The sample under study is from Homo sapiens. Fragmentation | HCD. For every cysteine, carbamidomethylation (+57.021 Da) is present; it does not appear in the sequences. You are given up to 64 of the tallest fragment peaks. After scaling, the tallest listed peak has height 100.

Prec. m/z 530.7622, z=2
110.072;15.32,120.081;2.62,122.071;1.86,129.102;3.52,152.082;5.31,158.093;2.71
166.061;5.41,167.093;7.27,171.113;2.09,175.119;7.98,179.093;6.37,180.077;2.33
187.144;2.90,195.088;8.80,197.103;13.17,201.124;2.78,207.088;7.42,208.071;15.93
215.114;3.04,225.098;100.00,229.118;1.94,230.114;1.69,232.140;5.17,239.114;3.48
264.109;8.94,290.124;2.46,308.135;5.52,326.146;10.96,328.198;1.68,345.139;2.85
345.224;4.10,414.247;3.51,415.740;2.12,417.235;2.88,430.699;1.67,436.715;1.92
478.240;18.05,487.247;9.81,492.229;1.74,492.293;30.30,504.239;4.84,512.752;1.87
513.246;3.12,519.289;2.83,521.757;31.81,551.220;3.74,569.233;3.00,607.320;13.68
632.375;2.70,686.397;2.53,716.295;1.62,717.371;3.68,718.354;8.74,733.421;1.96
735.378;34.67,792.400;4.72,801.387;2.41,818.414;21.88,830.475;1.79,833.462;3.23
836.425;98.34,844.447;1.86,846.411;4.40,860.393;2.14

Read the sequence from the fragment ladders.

The neutral mass of the precursor (m/z 530.7622, 2+) is 1059.510 Da.

Start at 19.018 (water plus a proton) and follow the y series from the C-terminus:
y1 175.119: +156.101 = R
y2 232.140: +57.021 = G
y3 345.224: +113.084 = L/I
y4 492.293: +147.069 = F
y5 607.320: +115.027 = D
y6 735.378: +128.058 = Q
y7 836.425: +101.047 = T
Going from the last y ion to the whole peptide (MH+): 224.09 = a mass that would fit H + S

Stepping through the b ions from the N-terminus, beginning from a proton (1.007):
b2 225.098: +224.091 = a mass that would fit H + S
b3 326.146: +101.048 = T
b5 569.233: +243.087 = a mass that would fit D + Q, or E + N, or G + W
b6 716.295: +147.062 = F
MH+ - H2O - last b ion: 326.21 = residues not identified by this step

Putting the steps together: {224.091}TQDFLGR. This is not a full sequence. Leu and Ile weigh the same, so both are written L.

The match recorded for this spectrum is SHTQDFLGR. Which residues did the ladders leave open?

SH accounts for the 224.091 gap (calc. 224.091).
Calculated mass 1059.510 Da; observed 1059.510 Da.

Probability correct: 99%
Annotated peaks: 175.12 = y1, 232.14 = y2, 345.22 = y3, 492.29 = y4, 607.32 = y5, 735.38 = y6, 836.43 = y7, 487.25 = y8^2, 225.10 = b2, 326.15 = b3, 569.23 = b5, 716.30 = b6, 158.09 = y1-17, 215.11 = y2-17, 328.20 = y3-17, 717.37 = y6-18, 718.35 = y6-17, 818.41 = y7-18, 478.24 = y8-18^2, 207.09 = b2-18, 308.14 = b3-18, 551.22 = b5-18, 197.10 = a2, 521.76 = precursor-18^2, 171.11 = internal LG, 230.11 = internal TQ, 239.11 = internal HT, 345.14 = internal TQD, 110.07 = Imm-H, 120.08 = Imm-F